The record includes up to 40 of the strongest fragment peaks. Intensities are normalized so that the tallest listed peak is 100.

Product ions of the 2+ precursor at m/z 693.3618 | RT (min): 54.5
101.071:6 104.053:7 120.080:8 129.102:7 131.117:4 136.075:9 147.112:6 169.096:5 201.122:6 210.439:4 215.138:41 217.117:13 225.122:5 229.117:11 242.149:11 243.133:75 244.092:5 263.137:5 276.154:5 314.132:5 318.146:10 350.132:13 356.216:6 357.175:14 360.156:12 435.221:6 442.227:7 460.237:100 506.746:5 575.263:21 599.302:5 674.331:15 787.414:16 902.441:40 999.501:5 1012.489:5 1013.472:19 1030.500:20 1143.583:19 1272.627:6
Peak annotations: 147.112 -> y1, 276.154 -> y2, 460.237 -> y4, 575.263 -> y5, 674.331 -> y6, 787.414 -> y7, 902.441 -> y8, 1030.500 -> y9, 1143.583 -> y10, 1272.627 -> y11, 243.133 -> b2, 356.216 -> b3, 599.302 -> b5, 129.102 -> y1-H2O, 442.227 -> y4-H2O, 1012.489 -> y9-H2O, 1013.472 -> y9-NH3, 506.746 -> y9-H2O(2+), 225.122 -> b2-H2O, 215.138 -> a2, 201.122 -> internal-DL-CO, 229.117 -> internal-DL, 242.149 -> internal-IQ, 244.092 -> internal-QD, 314.132 -> internal-PSE, 357.175 -> internal-IQD, 101.071 -> imm(Q)
Shortlist:
  IEIQDLVDPSEK (prob. 0.99)
Molecular formula: C60H100N14O23 | Mass error: +0.3 ppm | Intensity explained: 83% | Peptide ends: one end was not made by the enzyme | Order not shown by the fragments: P9-S10

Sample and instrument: The sample analysed here came from Actinia fragacea. Sample conditions: extract: SDT buffer protein extract, trypsin digest. The proteins had been digested by trypsin. Recorded on Q Exactive HF.